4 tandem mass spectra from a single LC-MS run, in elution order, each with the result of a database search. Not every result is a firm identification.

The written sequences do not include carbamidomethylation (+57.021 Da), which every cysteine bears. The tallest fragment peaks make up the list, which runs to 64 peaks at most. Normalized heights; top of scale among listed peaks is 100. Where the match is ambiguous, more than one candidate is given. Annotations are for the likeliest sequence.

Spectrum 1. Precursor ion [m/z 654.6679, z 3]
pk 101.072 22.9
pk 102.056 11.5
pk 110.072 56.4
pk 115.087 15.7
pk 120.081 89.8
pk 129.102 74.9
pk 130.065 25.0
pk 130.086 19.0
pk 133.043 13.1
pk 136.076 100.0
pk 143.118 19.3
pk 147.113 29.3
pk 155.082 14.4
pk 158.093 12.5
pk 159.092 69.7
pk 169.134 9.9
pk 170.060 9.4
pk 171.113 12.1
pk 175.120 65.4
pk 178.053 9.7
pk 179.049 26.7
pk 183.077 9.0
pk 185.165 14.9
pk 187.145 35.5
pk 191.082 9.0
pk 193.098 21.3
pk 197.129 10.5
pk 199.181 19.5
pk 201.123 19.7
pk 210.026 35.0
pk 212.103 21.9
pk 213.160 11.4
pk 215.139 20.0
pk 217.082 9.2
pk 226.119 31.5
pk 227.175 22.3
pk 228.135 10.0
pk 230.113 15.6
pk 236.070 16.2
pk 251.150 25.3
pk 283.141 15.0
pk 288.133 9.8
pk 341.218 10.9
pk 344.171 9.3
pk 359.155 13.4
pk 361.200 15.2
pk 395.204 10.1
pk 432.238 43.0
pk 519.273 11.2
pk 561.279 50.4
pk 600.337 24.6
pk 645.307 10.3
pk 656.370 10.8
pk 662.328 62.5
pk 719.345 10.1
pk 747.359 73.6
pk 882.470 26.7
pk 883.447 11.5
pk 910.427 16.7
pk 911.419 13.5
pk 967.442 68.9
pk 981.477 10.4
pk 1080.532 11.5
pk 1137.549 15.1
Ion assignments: 136.076 (Y immonium), 747.359 (y5), 159.092 (W immonium), 967.442 (y7), 175.120 (y1), 561.279 (y4), 432.238 (y3), 882.470 (b8), 600.337 (b5), 101.072 (Q immonium), 910.427 (y6), 361.200 (y2), 1137.549 (y9), 283.141 (int PQG), 359.155 (int TQE), 158.093 (y1-NH3), 102.056 (E immonium), 1080.532 (y8), 228.135 (int GLG), 344.171 (y2-NH3)
Best hit: KITQEPQGLGYWEAWR, 0.99
Intensity explained: 42%; Bonds covered: 10 of 15; Neutral mass: 1960.982 Da; Order not fixed by the main ion series: K1-E5, P6-Q7

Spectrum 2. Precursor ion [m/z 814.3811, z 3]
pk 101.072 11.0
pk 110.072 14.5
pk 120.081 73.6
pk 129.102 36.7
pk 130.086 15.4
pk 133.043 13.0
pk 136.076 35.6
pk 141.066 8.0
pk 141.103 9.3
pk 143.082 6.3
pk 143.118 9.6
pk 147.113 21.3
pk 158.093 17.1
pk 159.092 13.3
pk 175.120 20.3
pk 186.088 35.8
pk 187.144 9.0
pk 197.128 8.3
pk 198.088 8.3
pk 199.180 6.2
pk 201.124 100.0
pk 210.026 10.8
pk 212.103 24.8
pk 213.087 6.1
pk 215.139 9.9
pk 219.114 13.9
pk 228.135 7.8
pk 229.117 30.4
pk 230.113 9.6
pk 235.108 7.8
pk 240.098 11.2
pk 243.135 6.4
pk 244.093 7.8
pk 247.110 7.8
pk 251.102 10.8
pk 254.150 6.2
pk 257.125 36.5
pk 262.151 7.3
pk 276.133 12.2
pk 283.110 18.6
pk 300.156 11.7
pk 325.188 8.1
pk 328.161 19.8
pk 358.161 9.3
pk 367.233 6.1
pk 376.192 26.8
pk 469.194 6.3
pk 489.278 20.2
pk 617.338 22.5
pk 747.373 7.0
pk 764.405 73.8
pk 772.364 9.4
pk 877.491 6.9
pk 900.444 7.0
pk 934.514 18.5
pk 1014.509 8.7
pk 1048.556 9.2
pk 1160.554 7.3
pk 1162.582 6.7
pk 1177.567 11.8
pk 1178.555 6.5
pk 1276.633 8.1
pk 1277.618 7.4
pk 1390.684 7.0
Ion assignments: 201.124 (int LD-CO), 764.405 (y6), 120.081 (F immonium), 257.125 (b3), 186.088 (b2), 136.076 (Y immonium), 229.117 (int LD), 376.192 (y3), 617.338 (y5), 175.120 (y1), 489.278 (y4), 328.161 (b4), 934.514 (y8), 158.093 (a2), 276.133 (int FQ), 300.156 (int ALD), 240.098 (b3-NH3), 101.072 (Q immonium), 1048.556 (y9), 244.093 (int ADG), 228.135 (int IN), 262.151 (y2), 747.373 (y6-NH3), 1390.684 (y13-NH3), 877.491 (y7), 143.082 (int AA)
Best hit: NAAALDYEADGSTNNGIFQINSR, 0.99
Intensity explained: 61%; Bonds covered: 12 of 22; Neutral mass: 2440.121 Da; Order not fixed by the main ion series: N1-A2, L5-N14

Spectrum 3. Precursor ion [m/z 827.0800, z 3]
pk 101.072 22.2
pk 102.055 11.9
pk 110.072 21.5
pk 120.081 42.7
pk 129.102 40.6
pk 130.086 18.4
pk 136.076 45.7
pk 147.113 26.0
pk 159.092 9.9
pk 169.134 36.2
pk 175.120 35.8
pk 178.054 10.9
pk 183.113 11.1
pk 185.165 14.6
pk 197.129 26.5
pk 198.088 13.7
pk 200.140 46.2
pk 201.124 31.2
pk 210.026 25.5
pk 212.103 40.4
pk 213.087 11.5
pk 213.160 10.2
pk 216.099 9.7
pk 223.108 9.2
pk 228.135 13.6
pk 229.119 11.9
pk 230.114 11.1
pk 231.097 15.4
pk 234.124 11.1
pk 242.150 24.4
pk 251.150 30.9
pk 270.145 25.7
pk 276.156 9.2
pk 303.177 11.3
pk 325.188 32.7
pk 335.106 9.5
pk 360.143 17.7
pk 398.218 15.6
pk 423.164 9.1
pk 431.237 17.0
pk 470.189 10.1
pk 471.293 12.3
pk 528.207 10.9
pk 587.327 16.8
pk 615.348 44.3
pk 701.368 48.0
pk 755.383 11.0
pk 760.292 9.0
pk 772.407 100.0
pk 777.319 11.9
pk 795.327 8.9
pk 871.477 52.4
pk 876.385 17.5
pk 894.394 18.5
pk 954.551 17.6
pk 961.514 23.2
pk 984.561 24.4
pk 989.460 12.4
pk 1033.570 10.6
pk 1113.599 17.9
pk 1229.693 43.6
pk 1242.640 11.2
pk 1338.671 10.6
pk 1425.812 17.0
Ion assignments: 136.076 (Y immonium), 175.120 (y1), 101.072 (a1), 894.394 (b9), 876.385 (b9-H2O), 431.237 (y3), 989.460 (b10-H2O), 102.055 (E immonium), 777.319 (b8-H2O), 303.177 (y2), 528.207 (b6-NH3), 795.327 (b8)
Best hit: QGGSQSSYVLQ(deam)TEELVVNKQQR, 0.25; QGGSQSSYVLQTEELVVN(deam)KQQR, 0.20; QGGSQSSYVLQTEELVVNKQQR selected as M+1, 0.15
Neutral mass: 2478.218 Da

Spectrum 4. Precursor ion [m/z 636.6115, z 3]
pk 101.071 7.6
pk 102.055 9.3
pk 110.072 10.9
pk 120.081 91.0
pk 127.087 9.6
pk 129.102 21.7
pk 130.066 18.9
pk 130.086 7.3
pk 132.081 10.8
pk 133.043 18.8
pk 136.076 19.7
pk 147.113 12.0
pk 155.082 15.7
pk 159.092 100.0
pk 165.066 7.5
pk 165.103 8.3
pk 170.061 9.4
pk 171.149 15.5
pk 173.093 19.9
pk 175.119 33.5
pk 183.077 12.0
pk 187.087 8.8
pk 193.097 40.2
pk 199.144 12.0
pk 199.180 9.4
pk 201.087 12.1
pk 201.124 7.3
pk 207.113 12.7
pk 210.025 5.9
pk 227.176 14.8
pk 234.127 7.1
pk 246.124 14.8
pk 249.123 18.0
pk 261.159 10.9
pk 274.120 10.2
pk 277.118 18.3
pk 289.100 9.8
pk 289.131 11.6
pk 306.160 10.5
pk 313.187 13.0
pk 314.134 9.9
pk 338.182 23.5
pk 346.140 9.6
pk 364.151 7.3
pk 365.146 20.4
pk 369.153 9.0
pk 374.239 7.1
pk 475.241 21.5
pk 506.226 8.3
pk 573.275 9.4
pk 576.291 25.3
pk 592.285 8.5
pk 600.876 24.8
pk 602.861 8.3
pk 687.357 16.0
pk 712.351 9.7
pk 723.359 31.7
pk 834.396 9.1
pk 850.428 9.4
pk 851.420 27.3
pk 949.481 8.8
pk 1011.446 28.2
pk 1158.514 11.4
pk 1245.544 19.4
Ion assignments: 159.092 (W immonium), 120.081 (F immonium), 175.119 (y1), 723.359 (y5), 1011.446 (y7), 851.420 (y6), 576.291 (y4), 338.182 (y2), 475.241 (y3), 173.093 (a2), 136.076 (Y immonium), 1245.544 (y9), 133.043 (C(cam) immonium), 277.118 (int FE), 249.123 (int FT), 246.124 (int SW-CO), 201.087 (b2), 183.077 (b2-H2O), 1158.514 (y8), 110.072 (H immonium), 274.120 (int SW), 346.140 (int FES-H2O), 102.055 (E immonium), 834.396 (y6-NH3), 369.153 (b3-H2O), 506.226 (y7^2), 101.071 (Q immonium), 364.151 (int FES)
Best hit: (ac)-ASWFESFCQFTHYR, 0.99
Intensity explained: 59%; Bonds covered: 10 of 13; Neutral mass: 1906.813 Da; Order not fixed by the main ion series: A1-S2, W3-E5

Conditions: The sample comes from Homo sapiens. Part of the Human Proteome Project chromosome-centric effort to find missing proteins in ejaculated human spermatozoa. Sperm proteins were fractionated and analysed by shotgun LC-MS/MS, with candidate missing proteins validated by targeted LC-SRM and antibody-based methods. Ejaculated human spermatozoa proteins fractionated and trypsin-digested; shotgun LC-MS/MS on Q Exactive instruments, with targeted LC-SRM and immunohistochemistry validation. Precursor fragmentation: HCD.